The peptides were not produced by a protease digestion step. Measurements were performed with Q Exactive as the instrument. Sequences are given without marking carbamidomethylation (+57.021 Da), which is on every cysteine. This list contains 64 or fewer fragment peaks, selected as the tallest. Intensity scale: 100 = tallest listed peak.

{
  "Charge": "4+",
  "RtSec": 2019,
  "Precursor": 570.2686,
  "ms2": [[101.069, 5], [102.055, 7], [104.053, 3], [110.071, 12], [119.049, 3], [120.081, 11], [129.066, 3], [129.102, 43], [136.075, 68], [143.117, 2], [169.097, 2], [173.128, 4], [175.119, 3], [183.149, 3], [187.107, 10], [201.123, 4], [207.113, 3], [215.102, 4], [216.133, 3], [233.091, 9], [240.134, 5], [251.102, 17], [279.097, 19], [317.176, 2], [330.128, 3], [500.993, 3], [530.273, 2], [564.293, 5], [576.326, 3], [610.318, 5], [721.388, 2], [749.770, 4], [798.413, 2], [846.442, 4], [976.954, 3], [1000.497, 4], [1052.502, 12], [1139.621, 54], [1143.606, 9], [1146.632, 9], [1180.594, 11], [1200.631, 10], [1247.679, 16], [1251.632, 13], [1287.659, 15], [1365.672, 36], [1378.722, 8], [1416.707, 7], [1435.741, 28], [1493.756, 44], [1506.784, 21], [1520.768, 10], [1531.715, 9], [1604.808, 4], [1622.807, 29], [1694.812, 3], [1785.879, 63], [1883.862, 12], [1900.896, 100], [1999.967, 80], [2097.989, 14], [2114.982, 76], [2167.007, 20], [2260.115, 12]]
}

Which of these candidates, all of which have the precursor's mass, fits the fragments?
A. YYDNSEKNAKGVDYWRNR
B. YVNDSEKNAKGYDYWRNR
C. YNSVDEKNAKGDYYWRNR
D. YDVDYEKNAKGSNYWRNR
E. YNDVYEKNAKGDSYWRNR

The answer is D. Count the b and y ions that match: 4 for A, 2 for B, 2 for C, 13 for D and 2 for E.

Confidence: high, 90%
Explained peaks:
Imm-E	102.055
Imm-Y	136.075
y1	175.119
int. DV-CO	187.107
int. DV	215.102
a2	251.102
b2	279.097
int. DVD	330.128
y16 2+	1000.497
y8	1052.502
y9	1180.594
y10	1251.632
y11	1365.672
y12	1493.756
y13-H2O	1604.808
y13	1622.807
y14	1785.879
y15-NH3	1883.862
y15	1900.896
y16	1999.967
y17-NH3	2097.989
y17	2114.982